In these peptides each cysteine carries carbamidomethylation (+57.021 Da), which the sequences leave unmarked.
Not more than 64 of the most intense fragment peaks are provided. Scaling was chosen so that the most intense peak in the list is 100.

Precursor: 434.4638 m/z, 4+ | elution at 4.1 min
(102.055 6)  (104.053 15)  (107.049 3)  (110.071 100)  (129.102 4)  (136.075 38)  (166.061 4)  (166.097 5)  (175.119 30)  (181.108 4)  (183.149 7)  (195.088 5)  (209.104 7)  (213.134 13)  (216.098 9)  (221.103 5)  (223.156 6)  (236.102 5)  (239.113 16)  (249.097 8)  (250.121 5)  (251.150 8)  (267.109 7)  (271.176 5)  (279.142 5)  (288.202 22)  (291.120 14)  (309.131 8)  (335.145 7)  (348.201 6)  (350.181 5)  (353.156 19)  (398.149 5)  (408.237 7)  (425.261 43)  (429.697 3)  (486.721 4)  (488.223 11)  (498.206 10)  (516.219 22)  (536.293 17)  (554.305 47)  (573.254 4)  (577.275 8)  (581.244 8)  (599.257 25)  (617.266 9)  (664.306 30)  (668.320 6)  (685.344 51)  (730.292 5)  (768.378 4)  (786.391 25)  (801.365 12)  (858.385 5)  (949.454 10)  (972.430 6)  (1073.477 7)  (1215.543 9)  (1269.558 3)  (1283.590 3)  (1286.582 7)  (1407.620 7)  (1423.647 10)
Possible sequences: {"TPIHAAATNGHSECLR": "99%"}
Mods: only the fixed ones
Error: -0.4 ppm
Matched intensity: 34%
Backbone bonds with an ion: 11 of 15
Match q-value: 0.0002
Observed mass: 1733.826 Da
Order taken from the database: T1-I3, E13-C14
Identified fragments: 102.055 is imm(E); 110.071 is imm(H); 175.119 is y(1); 271.176 is y(2)-NH3; 288.202 is y(2); 309.131 is int NGH; 348.201 is int PIH; 429.697 is y(7)++; 486.721 is y(8)++; 577.275 is y(4); 664.306 is y(5); 801.365 is y(6); 858.385 is y(7); 972.430 is y(8); 1073.477 is y(9); 1215.543 is y(11); 1269.558 is y(12)-NH3; 1286.582 is y(12); 1423.647 is y(13)

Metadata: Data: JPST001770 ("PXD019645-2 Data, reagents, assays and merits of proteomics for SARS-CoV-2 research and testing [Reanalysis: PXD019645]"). The peptides result from digestion with trypsin. Which instrument? Orbitrap Fusion Lumos.